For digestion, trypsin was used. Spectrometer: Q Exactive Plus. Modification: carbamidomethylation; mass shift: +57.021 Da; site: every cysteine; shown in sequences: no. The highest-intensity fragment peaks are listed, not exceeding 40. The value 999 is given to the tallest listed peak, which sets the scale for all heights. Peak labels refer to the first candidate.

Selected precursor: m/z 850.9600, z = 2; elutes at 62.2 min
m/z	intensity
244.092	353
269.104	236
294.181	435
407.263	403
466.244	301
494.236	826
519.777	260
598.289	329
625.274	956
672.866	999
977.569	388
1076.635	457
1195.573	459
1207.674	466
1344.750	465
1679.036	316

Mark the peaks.
b3+ 244.092
internal HM 269.104
y2+ 294.181
y3+ 407.263
a5+ 466.244
b5+ 494.236
b12++ 598.289
b6+ 625.274
y12++ 672.866
y9+ 977.569
y10+ 1076.635
b12+ 1195.573
y11+ 1207.674
y12+ 1344.750

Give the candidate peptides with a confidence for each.
DGALHMVGTLAEVLFK (confidence 99%)